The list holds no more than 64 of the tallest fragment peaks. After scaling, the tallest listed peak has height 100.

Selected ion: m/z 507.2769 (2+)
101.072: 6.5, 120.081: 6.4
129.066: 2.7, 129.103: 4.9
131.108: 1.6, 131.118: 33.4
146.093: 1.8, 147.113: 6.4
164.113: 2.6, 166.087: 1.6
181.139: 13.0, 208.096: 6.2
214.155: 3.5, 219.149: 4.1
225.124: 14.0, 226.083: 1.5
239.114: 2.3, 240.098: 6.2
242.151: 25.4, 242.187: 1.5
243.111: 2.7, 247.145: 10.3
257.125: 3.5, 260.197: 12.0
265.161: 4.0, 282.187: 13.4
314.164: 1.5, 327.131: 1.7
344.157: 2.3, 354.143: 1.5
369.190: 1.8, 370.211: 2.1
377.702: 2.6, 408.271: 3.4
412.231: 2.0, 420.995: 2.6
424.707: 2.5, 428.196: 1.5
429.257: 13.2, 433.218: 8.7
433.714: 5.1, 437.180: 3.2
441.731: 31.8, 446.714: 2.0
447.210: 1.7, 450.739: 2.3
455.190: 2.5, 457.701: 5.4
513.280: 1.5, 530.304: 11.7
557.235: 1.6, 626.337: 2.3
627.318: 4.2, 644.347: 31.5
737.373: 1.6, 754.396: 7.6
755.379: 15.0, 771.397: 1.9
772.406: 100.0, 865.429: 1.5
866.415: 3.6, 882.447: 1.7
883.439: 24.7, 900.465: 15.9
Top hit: IQQNTFTR[+6.0201] (confidence 99%)
Precursor error: -0.5 ppm
Share of listed intensity explained: 71%
Cleavages seen: 7 of 7
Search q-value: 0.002
Residues the ladder does not order: none
Identified fragments: y6 at 772.406 | y7-H2O 2+ at 441.731 | y5 at 644.347 | b2 at 242.151 | y7-NH3 at 883.439 | y7 at 900.465 | y6-NH3 at 755.379 | b2-NH3 at 225.124 | y2 at 282.187 | y3 at 429.257 | y1 at 181.139 | y4 at 530.304 | y6-H2O at 754.396 | immonium Q at 101.072 | immonium F at 120.081 | y5-NH3 at 627.318 | y2-NH3 at 265.161 | internal QQ at 257.125 | a2 at 214.155 | internal QN at 243.111 | y1-NH3 at 164.113 | y6-H2O 2+ at 377.702 | y7 2+ at 450.739 | y5-H2O at 626.337 | internal QNT at 344.157 | b3 at 370.211 | y3-NH3 at 412.231 | y7-H2O at 882.447 | y4-NH3 at 513.280 | y5-NH3 2+ at 314.164

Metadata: The analysed material came from Homo sapiens. Conditions of this sample: strain: MKN-74; material: cells; health: stomach cancer; fraction: fraction 7. Protein digestion was performed with trypsin. The measurements used Q Exactive as the mass spectrometer and HCD for fragmentation.